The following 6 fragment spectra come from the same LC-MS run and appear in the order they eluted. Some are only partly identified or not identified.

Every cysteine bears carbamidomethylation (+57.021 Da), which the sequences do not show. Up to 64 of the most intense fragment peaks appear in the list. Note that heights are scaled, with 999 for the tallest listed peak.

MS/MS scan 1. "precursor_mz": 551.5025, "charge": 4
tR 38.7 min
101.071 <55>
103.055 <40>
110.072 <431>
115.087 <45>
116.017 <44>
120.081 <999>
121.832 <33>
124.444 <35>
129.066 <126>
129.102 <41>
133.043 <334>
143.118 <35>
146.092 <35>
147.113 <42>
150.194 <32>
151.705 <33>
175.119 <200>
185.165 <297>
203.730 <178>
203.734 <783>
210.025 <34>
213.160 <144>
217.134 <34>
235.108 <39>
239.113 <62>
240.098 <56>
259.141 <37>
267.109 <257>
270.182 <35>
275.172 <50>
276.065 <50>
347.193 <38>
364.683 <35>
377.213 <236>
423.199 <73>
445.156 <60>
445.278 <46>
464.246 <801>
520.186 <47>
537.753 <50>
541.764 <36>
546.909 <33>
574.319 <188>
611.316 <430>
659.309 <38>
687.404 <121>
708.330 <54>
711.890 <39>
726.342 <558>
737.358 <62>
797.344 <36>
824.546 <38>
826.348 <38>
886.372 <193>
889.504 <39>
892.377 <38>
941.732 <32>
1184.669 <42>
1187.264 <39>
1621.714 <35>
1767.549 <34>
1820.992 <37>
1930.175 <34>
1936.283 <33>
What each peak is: y_1 (175.119), y_3 (377.213), y_4 (464.246), y_5 (611.316), y_6 (726.342), y_7 (886.372), b_2 (267.109), b_4 (423.199), b_11^2 (659.309), y_2-NH3 (259.141), y_6-H2O (708.330), a_2 (239.113), internal FS (235.108), internal CD (276.065), internal PFCD (520.186), imm Q (101.071), imm H (110.072), imm F (120.081), imm C(cam) (133.043)
Matches: {"HEGVKPHQCPFCDFSTTR": "90%"}

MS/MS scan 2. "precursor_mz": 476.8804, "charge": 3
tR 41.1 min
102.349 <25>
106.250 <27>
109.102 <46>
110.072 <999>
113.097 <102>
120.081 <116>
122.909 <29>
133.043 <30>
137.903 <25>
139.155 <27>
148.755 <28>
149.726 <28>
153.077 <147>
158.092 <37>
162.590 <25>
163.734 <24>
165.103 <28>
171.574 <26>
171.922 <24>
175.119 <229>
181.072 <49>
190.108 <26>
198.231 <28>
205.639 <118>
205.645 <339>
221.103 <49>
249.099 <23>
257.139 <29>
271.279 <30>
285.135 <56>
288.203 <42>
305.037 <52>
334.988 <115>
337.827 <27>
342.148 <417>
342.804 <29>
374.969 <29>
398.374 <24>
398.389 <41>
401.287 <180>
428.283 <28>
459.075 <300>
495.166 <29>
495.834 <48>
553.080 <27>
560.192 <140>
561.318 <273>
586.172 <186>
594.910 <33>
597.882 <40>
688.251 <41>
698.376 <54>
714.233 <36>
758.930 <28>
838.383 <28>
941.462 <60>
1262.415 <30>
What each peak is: y_1 (175.119), y_2 (288.203), y_3 (401.287), y_4 (561.318), y_5 (698.376), y_7 (941.462), b_1 (181.072), y_1-NH3 (158.092), b_5-NH3 (714.233), a_1 (153.077), imm H (110.072), imm F (120.081), imm C(cam) (133.043)
Matches: {"[+43.0058]-HFCDQHCLLR": "99%"}

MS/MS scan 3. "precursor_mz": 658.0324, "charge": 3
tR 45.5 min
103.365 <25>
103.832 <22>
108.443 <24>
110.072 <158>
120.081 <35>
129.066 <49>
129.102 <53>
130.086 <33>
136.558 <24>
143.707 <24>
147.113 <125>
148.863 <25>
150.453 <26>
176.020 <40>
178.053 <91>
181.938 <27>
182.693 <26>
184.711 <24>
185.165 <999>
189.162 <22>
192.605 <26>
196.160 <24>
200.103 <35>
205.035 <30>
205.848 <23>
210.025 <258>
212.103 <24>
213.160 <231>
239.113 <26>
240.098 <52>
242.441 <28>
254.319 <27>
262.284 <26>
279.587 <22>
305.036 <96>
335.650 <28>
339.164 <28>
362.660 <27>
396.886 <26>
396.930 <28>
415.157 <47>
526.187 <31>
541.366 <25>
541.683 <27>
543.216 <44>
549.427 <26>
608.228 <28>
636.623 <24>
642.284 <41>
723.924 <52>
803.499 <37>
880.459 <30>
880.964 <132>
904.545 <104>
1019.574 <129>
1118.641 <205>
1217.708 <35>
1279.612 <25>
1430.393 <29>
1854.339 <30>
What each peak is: y_1 (147.113), y_7 (803.499), y_8 (904.545), y_9 (1019.574), y_10 (1118.641), y_11 (1217.708), y_16^2 (880.459), b_2 (213.160), y_1-H2O (129.102), y_1-NH3 (130.086), a_2 (185.165), internal N[+0.9840]GNQ (415.157)
Matches: {"VLN[+0.9840]GNQQVVDTSLKQTVK": "60%", "VLNGN[+0.9840]QQVVDTSLKQTVK": "10%", "VLNGNQ[+0.9840]QVVDTSLKQTVK": "10%", "VLNGNQQ[+0.9840]VVDTSLKQTVK": "5%"}
The peaks do not settle the modification site.

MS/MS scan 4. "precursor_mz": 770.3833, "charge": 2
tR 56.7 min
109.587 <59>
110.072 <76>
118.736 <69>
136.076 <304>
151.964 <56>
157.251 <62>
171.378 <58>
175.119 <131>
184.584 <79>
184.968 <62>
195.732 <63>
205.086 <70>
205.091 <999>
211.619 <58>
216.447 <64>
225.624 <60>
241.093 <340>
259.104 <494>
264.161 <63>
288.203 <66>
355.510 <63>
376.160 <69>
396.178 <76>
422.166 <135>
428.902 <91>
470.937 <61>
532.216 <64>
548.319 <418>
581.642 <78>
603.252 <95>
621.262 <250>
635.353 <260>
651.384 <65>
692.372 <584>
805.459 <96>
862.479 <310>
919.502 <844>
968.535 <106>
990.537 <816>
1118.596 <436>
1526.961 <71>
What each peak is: y_1 (175.119), y_2 (288.203), y_4 (548.319), y_5 (635.353), y_6 (692.372), y_7 (805.459), y_8 (862.479), y_9 (919.502), y_10 (990.537), y_11 (1118.596), b_3 (259.104), b_4 (422.166), b_6 (621.262), b_3-H2O (241.093), b_5-H2O (532.216), b_6-H2O (603.252), imm Y (136.076)
Matches: {"[+43.0058]-GTGYQAGGLGSPYLR": "99%"}

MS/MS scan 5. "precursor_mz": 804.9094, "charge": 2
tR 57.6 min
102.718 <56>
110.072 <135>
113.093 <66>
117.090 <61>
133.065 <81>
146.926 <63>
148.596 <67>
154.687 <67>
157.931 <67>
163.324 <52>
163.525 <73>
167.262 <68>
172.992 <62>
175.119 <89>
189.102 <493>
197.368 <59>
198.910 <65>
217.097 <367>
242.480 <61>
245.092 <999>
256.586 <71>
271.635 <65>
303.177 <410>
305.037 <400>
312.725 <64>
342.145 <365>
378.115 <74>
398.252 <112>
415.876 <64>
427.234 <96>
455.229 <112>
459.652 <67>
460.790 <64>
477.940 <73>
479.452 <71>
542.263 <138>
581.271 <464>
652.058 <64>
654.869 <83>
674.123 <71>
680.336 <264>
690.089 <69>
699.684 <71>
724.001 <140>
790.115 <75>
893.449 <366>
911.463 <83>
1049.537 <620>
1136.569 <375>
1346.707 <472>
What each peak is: y_1 (175.119), y_2 (303.177), y_4 (581.271), y_5 (680.336), y_7 (893.449), y_9 (1049.537), y_10 (1136.569), y_12 (1346.707), b_2-H2O (245.092), b_3-H2O (342.145), b_4-H2O (455.229), b_5-H2O (542.263), b_9-H2O (911.463)
Matches: {"[+42.0106]-YGPLSGVNVVYDQR": "99%"}

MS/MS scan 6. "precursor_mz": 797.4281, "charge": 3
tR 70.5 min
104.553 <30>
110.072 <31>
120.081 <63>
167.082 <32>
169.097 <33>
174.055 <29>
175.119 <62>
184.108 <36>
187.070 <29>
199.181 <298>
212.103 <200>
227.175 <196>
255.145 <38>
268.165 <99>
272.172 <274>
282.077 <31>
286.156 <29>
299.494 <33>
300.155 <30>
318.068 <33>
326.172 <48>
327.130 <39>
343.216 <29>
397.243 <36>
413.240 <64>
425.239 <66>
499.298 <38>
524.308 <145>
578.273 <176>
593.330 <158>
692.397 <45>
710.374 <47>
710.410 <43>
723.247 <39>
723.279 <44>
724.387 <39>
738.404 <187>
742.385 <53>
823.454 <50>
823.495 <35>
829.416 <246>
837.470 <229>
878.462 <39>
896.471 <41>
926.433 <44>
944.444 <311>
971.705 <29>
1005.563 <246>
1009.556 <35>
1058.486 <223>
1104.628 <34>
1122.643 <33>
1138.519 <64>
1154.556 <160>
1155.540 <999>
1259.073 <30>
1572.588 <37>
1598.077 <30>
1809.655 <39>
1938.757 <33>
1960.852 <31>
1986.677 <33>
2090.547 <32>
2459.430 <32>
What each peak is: y_1 (175.119), y_2 (272.172), y_4 (499.298), y_6 (742.385), y_7 (829.416), y_8 (944.444), y_9 (1058.486), y_10 (1155.540), y_10^2 (578.273), b_2 (227.175), b_4 (413.240), b_7 (738.404), b_8 (837.470), b_11 (1122.643), y_2-NH3 (255.145), y_8-H2O (926.433), y_10-NH3 (1138.519), b_10-H2O (1005.563), b_11-H2O (1104.628), a_2 (199.181), a_7 (710.410), internal PN-CO (184.108), internal GE (187.070), internal PN (212.103), internal IGE (300.155), internal PDL (326.172), internal PNN[+0.9840] (327.130), internal SVIP (397.243), internal PDLV (425.239), internal PDLVV (524.308)
Matches: {"LIGEPDLVVSVIPNN[+0.9840]SNENIPR": "95%"}

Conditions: The sample derives from Homo sapiens. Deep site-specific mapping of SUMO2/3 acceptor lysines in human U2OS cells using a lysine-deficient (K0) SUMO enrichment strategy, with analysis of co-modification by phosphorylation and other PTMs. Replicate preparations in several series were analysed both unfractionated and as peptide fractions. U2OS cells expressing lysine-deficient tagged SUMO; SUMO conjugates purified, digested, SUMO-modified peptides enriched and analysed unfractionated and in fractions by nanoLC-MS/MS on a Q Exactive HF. The sample: strain: U2OS; material: cells; method: Q Exactive HF; fraction: F3. The peptides come from proteins digested with trypsin. Fragmentation: HCD.